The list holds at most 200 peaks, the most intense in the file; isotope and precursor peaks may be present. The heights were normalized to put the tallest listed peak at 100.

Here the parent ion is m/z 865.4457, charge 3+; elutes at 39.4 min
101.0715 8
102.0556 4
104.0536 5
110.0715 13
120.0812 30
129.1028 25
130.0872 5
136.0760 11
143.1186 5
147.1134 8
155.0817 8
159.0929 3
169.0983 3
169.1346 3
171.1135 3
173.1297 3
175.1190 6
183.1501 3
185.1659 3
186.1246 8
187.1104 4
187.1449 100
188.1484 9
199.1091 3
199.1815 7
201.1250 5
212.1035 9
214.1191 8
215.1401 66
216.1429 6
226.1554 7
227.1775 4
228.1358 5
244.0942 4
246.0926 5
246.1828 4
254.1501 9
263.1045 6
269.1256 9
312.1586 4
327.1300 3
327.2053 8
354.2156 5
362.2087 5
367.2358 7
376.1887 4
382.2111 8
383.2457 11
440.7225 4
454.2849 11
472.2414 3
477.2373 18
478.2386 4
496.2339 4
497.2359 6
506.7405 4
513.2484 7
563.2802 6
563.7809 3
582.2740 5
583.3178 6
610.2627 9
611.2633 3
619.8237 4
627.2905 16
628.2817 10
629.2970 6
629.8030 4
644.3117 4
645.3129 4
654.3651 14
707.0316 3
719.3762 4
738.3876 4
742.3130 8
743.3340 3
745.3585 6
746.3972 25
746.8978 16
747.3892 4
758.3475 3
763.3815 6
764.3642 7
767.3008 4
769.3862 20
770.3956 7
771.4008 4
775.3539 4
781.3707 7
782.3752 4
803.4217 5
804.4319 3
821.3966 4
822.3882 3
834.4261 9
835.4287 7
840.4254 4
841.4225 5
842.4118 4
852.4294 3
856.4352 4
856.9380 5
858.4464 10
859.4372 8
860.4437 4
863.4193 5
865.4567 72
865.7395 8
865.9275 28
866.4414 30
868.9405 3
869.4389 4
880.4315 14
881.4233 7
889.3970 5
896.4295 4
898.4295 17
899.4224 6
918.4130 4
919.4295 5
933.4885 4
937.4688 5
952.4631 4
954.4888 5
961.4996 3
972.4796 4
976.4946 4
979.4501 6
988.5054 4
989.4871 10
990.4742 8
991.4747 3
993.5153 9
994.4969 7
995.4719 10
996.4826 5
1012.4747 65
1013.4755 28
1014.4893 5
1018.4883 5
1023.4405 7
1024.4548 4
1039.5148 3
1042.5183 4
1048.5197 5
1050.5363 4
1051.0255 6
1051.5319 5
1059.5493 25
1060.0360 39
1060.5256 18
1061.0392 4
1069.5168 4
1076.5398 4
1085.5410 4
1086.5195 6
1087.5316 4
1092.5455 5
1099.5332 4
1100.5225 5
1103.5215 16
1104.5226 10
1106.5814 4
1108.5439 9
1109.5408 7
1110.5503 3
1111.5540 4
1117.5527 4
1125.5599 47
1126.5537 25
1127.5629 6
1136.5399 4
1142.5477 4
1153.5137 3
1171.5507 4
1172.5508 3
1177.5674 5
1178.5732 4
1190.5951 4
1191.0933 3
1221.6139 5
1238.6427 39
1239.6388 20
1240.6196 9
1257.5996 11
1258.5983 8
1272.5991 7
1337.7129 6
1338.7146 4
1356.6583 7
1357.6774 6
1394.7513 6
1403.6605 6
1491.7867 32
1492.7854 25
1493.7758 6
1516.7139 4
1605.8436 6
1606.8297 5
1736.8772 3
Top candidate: TLFDPNGLMNPGVIINEDAEAHVK, confident
Modified residues: none
Chemical formula: C114H180N30O37S
Precursor error: +11.8 ppm
Share of listed intensity explained: 59%
Cleavages seen: 20 of 23
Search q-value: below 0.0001
Fragment ions: 187.1449 a2, 215.1401 b2, 1012.4747 y9, 1125.5599 y10, 1238.6427 y11, 1491.7867 y14, 120.0812 immonium F, 1013.4755 y9 isotope, 1059.5493 y20(2+), 1492.7854 y14 isotope, 129.1028 y1-H2O, 746.3972 y14(2+), 1126.5537 y10 isotope, 769.3862 y7, 1239.6388 y11 isotope, 477.2373 b4, 898.4295 y8, 746.8978 y14(2+) isotope, 1103.5215 b10, 627.2905 int(PNGLMN), 654.3651 y6, 880.4315 y8-H2O, 110.0715 immonium H, 383.2457 y3, 1257.5996 b12, 454.2849 y4, 989.4871 b9, 1104.5226 b10 isotope, 858.4464 b8, 254.1501 int(PGV), 212.1035 int(PN), 269.1256 int(PNG), 1108.5439 y10-NH3, 188.1484 a2 isotope, 382.2111 int(PNGL), 155.0817 int(PG), 147.1134 y1, 859.4372 prec-H2O(3+), 1258.5983 b12 isotope, 1109.5408 y10-NH3 isotope, 367.2358 int(PGVI), 199.1815 int(II-CO), 1356.6583 b13, 513.2484 int(PNGLM), 770.3956 y7 isotope, 1337.7129 y12, 1605.8436 y15, 1127.5629 y10 2nd isotope, 745.3585 b7, 563.2802 y10(2+), 216.1429 b2 isotope, 263.1045 int(FD), 583.3178 y5, 1394.7513 y13, 104.0536 immonium M, 228.1358 int(IN), 362.2087 b3, 246.0926 int(MN), 1221.6139 y11-NH3, 130.0872 y1-NH3, 143.1186 int(GL-CO), 803.4217 y15(2+), 841.4225 b8-NH3, 246.1828 y2, 244.0942 int(NE), 376.1887 y7-H2O(2+), 478.2386 b4 isotope, 506.7405 y9(2+), 1050.5363 y20-H2O(2+), 619.8237 y11(2+), 1338.7146 y12 isotope, 102.0556 immonium E, 227.1775 int(II), 1190.5951 y22(2+), 840.4254 b8-H2O, 771.4008 y7 2nd isotope, 869.4389 y16(2+) isotope, 1111.5540 y10-NH3 3rd isotope, 563.7809 y10(2+) isotope, 1191.0933 y22(2+) isotope, 327.1300 int(DPN), 1736.8772 y16, 171.1135 int(GL), 1110.5503 y10-NH3 2nd isotope, 868.9405 y16(2+)

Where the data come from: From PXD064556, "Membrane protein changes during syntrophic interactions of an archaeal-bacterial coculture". The study covers Nitratidesulfovibrio vulgaris str. Hildenborough and Methanococcus maripaludis S2. Conditions of this sample: material: whole cells; medium: CCMA medium, anaerobic, 37 °C; time: stationary phase. Proteins were proteolysed with trypsin. Data were collected with HCD fragmentation on Orbitrap Exploris 480.